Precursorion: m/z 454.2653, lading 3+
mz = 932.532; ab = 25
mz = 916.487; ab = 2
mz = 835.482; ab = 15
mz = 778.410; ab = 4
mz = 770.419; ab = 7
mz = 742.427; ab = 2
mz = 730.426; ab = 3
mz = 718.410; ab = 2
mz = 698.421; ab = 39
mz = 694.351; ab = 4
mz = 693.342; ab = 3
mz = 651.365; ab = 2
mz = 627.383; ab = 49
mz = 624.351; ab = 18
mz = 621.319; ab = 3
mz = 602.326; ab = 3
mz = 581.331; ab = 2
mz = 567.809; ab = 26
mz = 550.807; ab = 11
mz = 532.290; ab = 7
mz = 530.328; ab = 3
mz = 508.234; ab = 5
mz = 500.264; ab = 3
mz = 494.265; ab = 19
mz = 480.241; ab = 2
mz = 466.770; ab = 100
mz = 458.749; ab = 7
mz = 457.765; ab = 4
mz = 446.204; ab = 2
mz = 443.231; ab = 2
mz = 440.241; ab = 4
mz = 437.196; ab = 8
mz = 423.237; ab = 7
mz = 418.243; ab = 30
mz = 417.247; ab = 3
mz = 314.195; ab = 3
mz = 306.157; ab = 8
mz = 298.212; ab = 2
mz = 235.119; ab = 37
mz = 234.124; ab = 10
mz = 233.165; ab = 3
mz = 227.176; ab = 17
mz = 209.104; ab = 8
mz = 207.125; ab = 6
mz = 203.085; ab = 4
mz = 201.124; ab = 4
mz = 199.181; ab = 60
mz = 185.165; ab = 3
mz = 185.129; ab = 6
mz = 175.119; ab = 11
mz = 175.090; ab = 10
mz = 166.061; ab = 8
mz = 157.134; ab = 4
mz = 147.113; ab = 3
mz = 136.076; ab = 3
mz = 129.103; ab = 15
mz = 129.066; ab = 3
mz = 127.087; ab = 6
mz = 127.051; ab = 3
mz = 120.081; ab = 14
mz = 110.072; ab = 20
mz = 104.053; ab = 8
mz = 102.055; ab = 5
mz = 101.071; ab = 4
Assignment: LLAMPHAPLLER
Confidence: 99%
Mods: none; Formula: C62H105N17O15S; Monoisotopic mass: 1359.7697 Da; Error: +3.2 ppm; Bonds covered: 10 of 11; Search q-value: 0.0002; Measured neutral mass: 1359.774 Da
Peak annotations:
- 466.770: y8^2
- 199.181: a2
- 627.383: y5
- 698.421: y6
- 235.119: internal-PH
- 418.243: y7^2
- 567.809: y10^2
- 932.532: y8
- 110.072: imm H
- 624.351: y11^2
- 227.176: b2
- 835.482: y7
- 175.119: y1
- 175.090: internal-AM-CO
- 306.157: internal-PHA
- 437.196: internal-AMPH
- 104.053: imm M
- 209.104: internal-HA
- 532.290: y9^2
- 185.129: internal-LA
- 207.125: internal-PH-CO
- 102.055: imm E
- 157.134: internal-LA-CO
- 203.085: internal-AM
- 457.765: y8-H2O^2
- 314.195: y5^2
- 417.247: y3
- 530.328: y4
- 298.212: b3

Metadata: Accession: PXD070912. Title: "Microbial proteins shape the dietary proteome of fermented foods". Enzyme: trypsin. Fragmentation: HCD; instrument: Orbitrap Exploris 480.